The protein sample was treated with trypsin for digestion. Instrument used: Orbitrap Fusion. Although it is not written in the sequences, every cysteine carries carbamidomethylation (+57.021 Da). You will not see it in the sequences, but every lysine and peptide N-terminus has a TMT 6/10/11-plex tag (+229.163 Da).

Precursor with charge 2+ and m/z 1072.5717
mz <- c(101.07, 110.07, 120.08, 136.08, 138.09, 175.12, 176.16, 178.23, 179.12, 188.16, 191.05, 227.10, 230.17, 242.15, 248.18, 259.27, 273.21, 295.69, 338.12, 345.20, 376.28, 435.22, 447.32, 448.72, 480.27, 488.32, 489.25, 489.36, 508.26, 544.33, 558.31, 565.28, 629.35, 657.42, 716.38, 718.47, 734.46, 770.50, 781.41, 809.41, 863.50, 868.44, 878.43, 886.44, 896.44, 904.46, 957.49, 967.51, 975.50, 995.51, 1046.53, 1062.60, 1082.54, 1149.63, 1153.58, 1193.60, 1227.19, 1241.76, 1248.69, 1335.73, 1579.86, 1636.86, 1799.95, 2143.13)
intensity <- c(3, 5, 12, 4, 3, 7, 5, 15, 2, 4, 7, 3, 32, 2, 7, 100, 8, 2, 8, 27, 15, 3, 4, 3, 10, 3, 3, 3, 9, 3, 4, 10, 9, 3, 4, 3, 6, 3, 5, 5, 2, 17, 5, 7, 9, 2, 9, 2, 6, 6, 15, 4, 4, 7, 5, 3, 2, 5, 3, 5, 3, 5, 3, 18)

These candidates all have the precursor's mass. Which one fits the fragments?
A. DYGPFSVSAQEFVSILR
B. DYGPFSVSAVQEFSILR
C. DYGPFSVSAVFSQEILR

Option: A; peptide: DYGPFSVSAQEFVSILR.

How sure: 0.90
Ions assigned: 101.07 [imm(Q)], 120.08 [imm(F)], 136.08 [imm(Y)], 175.12 [y1], 230.17 [intact tag], 345.20 [b1], 480.27 [a2], 488.32 [y4], 508.26 [b2], 565.28 [b3], 734.46 [y6], 781.41 [a5], 809.41 [b5], 863.50 [y7], 868.44 [a6], 878.43 [b6-H2O], 896.44 [b6], 967.51 [a7], 995.51 [b7], 1062.60 [y9], 1082.54 [b8], 1149.63 [y10], 1153.58 [b9], 1248.69 [y11], 1335.73 [y12], 1579.86 [y14], 1636.86 [y15], 1799.95 [y16]